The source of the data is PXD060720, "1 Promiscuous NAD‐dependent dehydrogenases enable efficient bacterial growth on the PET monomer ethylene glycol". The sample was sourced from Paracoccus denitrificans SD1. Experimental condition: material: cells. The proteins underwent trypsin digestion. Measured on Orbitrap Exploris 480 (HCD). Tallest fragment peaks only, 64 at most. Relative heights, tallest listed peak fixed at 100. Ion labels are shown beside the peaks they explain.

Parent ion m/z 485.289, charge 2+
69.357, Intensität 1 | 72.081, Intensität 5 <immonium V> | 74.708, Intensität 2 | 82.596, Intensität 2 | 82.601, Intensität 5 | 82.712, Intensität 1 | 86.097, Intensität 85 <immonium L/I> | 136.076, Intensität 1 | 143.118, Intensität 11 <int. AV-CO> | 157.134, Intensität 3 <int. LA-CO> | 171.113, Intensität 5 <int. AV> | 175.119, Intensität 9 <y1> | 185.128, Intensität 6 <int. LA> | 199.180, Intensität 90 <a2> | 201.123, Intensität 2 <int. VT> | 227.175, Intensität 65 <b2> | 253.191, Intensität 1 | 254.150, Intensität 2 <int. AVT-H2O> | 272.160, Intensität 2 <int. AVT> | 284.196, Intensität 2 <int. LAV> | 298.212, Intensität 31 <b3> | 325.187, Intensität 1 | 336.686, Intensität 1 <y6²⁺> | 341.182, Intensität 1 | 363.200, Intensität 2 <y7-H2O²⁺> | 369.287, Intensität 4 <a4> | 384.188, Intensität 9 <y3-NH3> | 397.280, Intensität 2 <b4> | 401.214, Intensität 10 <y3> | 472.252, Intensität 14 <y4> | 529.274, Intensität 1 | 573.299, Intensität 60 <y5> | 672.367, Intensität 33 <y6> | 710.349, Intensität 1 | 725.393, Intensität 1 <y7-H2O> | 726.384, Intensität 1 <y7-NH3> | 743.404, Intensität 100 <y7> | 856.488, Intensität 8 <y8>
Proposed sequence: LLAVTAPER
P(correct): 99%
Next best: -
Modifications: none; Calculated mass: 968.5655 Da; Matched intensity: 97%; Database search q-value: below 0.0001; Protein match: Uncharacterized protein UPF0065 (Pden_0308, A1AYS8); Taxon: Paracoccus denitrificans; Measured neutral mass: 968.563 Da; Residues the ladder does not order: P7-E8